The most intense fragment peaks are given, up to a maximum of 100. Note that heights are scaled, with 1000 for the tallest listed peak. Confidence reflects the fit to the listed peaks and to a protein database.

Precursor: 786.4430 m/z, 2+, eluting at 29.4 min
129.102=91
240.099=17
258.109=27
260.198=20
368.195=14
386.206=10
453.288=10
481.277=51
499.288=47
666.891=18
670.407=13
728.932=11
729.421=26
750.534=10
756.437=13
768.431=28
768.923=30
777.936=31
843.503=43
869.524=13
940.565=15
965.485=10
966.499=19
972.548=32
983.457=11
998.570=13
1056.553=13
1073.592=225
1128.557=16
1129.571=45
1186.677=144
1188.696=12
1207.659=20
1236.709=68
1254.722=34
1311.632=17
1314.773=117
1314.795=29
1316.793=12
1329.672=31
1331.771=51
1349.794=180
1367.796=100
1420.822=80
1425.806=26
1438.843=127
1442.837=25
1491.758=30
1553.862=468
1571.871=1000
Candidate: EQKITELRQKLAD - confident, 99%
Modified residues: none; Chemical formula: C67H118N20O23; Theoretical neutral mass: 1570.8679 Da; Source protein: TNFAIP3-interacting protein 1 (TNIP1, Q15025); Residues: 332-344; Neutral mass: 1570.871 Da; Order not fixed by the main ion series: L7-R8, Q9-K10
Peak assignments:
1571.871: parent
1073.592: y9
1349.794: b11-H2O
1186.677: y10
1438.843: b12
1314.773: y11
1367.796: b11
1420.822: b12-H2O
1236.709: b10-H2O
481.277: b4-H2O
499.288: b4
843.503: y7
1254.722: b10
972.548: y8
777.936: parent-NH3++
258.109: b2
1425.806: y12-NH3
1442.837: y12
240.099: b2-H2O
368.195: b3-H2O
998.570: b8
1056.553: y9-NH3
386.206: b3

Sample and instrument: The material is from Homo sapiens. Experimental condition: strain: C1R.B*07:02; material: B-lymphoblastoid cells; genotype: transfected with HLA-B*07:02; treatment: uninfected; extract: HLA class I peptides immunopurified with W6/32 antibody; fraction: pool 4. Undigested sample; no protease applied. The measurements were made on Q Exactive.